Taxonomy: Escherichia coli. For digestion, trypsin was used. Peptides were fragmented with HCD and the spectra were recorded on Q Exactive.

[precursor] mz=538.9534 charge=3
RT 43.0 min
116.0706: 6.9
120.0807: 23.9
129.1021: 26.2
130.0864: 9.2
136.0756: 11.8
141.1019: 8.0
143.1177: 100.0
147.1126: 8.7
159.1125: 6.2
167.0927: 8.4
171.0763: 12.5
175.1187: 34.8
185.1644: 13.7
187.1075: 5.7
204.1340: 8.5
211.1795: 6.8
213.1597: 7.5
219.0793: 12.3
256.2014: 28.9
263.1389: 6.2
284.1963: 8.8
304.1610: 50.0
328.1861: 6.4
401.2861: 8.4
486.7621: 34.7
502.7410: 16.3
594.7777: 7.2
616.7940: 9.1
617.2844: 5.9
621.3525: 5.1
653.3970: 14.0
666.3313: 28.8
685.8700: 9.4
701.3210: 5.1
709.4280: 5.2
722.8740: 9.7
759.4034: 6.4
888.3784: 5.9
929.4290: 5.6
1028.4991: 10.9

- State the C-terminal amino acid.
  R (arginine).

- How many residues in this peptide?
  Peptide length = 13 residues.

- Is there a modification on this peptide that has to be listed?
  Yes, it bears carbamidomethylation on the N-terminus.

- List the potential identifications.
  * [Carbamidomethyl]-IIVIDVSENRDER | 90%

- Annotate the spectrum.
  143.1177: a1 | 159.1125: VS-CO internal | 175.1187: y1 | 185.1644: IV-CO internal | 187.1075: VS internal | 213.1597: IV internal | 256.2014: a2 | 284.1963: b2 | 304.1610: y2 | 328.1861: VID internal | 502.7410: y8++ | 616.7940: y10++ | 666.3313: y11++ | 722.8740: y12++ | 888.3784: y7-NH3